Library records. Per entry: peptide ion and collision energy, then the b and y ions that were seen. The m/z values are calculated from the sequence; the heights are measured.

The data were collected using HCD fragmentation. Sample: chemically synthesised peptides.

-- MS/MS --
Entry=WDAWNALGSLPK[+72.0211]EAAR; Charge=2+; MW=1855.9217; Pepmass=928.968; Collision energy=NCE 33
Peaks
175.119 = 200 (y1); 246.156 = 20 (y2); 302.114 = 219 (b2); 317.193 = 73 (y3); 373.151 = 250 (b3);
446.236 = 30 (y4); 559.230 = 55 (b4); 673.273 = 37 (b5); 743.405 = 471 (y6); 744.310 = 54 (b6);
856.489 = 127 (y7); 857.394 = 38 (b7); 943.521 = 203 (y8); 1000.542 = 1000 (y9); 1113.626 = 551 (y10);
1184.663 = 393 (y11); 1298.706 = 409 (y12); 1484.786 = 83 (y13); 1555.823 = 37 (y14)

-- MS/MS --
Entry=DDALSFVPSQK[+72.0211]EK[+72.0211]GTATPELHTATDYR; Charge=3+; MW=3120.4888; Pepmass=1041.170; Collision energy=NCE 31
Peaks
175.119 = 221 (y1); 231.061 = 114 (b2); 302.098 = 708 (b3); 313.151 = 58 (y5 2+); 338.182 = 420 (y2);
415.182 = 127 (b4); 453.209 = 28 (y3); 502.214 = 182 (b5); 553.267 = 57 (y9 2+); 554.257 = 71 (y4);
601.794 = 96 (y10 2+); 625.294 = 74 (y5); 649.283 = 145 (b6); 652.318 = 25 (y11 2+); 687.836 = 30 (y12 2+);
726.342 = 92 (y6); 738.360 = 13 (y13 2+); 748.351 = 121 (b7); 863.401 = 87 (y7); 931.450 = 13 (y16 2+);
960.465 = 24 (b17 2+); 976.485 = 81 (y8); 1031.508 = 37 (y17 2+); 1073.513 = 26 (b19 2+); 1139.053 = 68 (y19 2+);
1187.580 = 1000 (y20 2+); 1202.580 = 170 (y10); 1237.114 = 186 (y21 2+); 1303.628 = 80 (y11); 1310.648 = 96 (y22 2+);
1354.164 = 102 (y23 2+); 1374.665 = 37 (y12); 1532.734 = 64 (y14); 1732.850 = 31 (y15)

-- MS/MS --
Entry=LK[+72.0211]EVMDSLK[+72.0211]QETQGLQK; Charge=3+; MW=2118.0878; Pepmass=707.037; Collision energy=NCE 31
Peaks
138.089 = 16 (y2 2+); 147.113 = 737 (y1); 275.171 = 277 (y2); 287.171 = 27 (y5 2+); 314.207 = 1000 (b2);
388.255 = 15 (y3); 402.217 = 43 (y7 2+); 443.250 = 299 (b3); 445.277 = 369 (y4); 542.318 = 353 (b4);
566.304 = 323 (y9 2+); 573.336 = 57 (y5); 673.359 = 231 (b5); 674.383 = 423 (y6); 723.363 = 39 (b11 2+);
723.875 = 75 (y12 2+); 789.396 = 121 (y13 2+); 803.426 = 728 (y7); 875.418 = 125 (b7); 903.451 = 63 (y15 2+);
931.484 = 390 (y8); 988.502 = 171 (b8); 1003.509 = 125 (y16 2+); 1131.600 = 454 (y9); 1244.684 = 51 (y10)

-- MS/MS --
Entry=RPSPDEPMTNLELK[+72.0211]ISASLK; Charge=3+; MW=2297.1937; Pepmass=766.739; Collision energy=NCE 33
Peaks
147.113 = 196 (y1); 254.161 = 105 (b2); 260.197 = 108 (y2); 341.193 = 42 (b3); 341.661 = 33 (b6 2+);
347.229 = 204 (y3); 390.188 = 206 (b7 2+); 418.266 = 171 (y4); 455.708 = 30 (b8 2+); 466.295 = 61 (y8 2+);
505.298 = 550 (y5); 506.232 = 114 (b9 2+); 553.273 = 318 (b5); 563.253 = 106 (b10 2+); 618.382 = 583 (y6);
619.795 = 215 (b11 2+); 682.315 = 1000 (b6); 684.317 = 125 (b12 2+); 779.368 = 41 (b7); 818.498 = 504 (y7);
873.471 = 31 (y15 2+); 910.409 = 415 (b8); 931.582 = 593 (y8); 1011.456 = 101 (b9); 1060.625 = 522 (y9);
1125.499 = 492 (b10); 1173.709 = 159 (y10); 1238.583 = 75 (b11); 1287.752 = 84 (y11); 1367.626 = 155 (b12);
1388.800 = 50 (y12); 1480.710 = 166 (b13)